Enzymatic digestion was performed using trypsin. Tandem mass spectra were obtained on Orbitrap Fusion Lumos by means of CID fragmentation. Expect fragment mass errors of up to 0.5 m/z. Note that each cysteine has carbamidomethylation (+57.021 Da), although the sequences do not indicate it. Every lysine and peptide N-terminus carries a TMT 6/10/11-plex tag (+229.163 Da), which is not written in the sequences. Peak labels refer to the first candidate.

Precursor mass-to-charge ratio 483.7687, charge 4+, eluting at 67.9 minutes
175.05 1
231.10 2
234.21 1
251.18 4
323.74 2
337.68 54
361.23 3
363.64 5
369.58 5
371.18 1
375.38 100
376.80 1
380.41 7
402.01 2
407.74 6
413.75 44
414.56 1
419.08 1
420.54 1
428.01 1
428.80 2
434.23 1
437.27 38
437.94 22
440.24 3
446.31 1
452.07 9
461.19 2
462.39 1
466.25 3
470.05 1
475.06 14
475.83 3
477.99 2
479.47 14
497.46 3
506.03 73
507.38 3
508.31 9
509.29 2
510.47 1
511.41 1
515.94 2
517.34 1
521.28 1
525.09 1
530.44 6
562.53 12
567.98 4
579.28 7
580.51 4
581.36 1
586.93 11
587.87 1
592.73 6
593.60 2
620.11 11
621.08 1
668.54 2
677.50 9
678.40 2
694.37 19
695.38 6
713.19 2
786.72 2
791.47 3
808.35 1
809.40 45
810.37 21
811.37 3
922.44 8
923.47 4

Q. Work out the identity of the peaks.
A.
  380.41 y4^2
  437.27 y5^2 +N
  506.03 y6^2 +H
  337.68 y6^3
  562.53 y7^2 +L
  375.38 y7^3
  620.11 y8^2 +D
  413.75 y8^3
  677.50 y9^2 +D
  452.07 y9^3
  361.23 b1 +M
  508.31 b2 +F
  579.28 b3 +A
  694.37 b4 +D
  809.40 b5 +D
  922.44 b6 +L
  530.44 b7^2 +H
  586.93 b11^3
  791.47 b5-18
  479.47 parent-18^4
  509.29 b2 isotope
  695.38 b4 isotope
  810.37 b5 isotope
  923.47 b6 isotope

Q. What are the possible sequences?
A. {"MFADDLHNLNKR": "99%"}

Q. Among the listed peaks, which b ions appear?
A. b1, b2, b3, b4, b5, b6, b7 and b11.

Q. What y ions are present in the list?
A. y4, y5, y6, y7, y8 and y9.